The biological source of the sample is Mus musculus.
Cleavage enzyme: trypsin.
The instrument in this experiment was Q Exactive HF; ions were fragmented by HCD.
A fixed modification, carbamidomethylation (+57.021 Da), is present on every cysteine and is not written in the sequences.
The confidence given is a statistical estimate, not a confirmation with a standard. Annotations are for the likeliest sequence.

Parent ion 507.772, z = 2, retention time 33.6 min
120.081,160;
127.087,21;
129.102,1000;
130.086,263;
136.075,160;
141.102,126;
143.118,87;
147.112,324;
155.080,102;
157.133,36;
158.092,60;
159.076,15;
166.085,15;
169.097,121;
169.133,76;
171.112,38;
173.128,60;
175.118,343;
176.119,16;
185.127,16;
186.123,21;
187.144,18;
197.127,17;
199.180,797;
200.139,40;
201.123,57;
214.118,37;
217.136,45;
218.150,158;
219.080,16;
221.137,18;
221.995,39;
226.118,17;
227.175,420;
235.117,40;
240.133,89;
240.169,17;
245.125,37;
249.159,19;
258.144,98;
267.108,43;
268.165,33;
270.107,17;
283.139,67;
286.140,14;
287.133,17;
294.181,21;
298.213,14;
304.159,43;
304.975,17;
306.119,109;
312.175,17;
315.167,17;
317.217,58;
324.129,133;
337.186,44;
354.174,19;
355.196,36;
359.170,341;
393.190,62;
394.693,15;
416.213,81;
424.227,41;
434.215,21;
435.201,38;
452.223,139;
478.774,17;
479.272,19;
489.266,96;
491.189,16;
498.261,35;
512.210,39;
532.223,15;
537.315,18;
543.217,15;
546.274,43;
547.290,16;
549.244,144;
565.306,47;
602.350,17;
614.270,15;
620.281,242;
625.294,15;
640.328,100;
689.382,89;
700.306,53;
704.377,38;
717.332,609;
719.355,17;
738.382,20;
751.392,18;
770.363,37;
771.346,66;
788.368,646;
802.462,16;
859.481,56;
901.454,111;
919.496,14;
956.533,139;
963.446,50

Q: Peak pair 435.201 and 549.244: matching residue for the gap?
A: The match is asparagine (N): gap 114.043, residue mass 114.043.

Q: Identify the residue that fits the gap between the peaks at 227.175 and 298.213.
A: The gap equals 71.038 and corresponds to alanine (A), which has a residue mass of 71.037.

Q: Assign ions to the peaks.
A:
* 175.12 = y1 +R
* 304.16 = y2 +E
* 435.20 = y3 +M
* 549.24 = y4 +N
* 620.28 = y5 +A
* 717.33 = y6 +P
* 359.17 = y6++
* 788.37 = y7 +A
* 394.69 = y7++
* 901.45 = y8 +I
* 227.18 = b2 +II
* 298.21 = b3 +A
* 158.09 = y1-NH3
* 287.13 = y2-NH3
* 532.22 = y4-NH3
* 700.31 = y6-NH3
* 770.36 = y7-H2O
* 771.35 = y7-NH3
* 199.18 = a2
* 141.10 = int. AP-CO
* 157.13 = int. IA-CO
* 169.10 = int. AP
* 185.13 = int. IA
* 240.13 = int. APA
* 283.14 = int. PAN
* 354.17 = int. APAN

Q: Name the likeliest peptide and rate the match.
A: {"IIAPANMER": "strong", "IIASHTMNK": "very weak"}
The fragments do not clearly separate these candidates.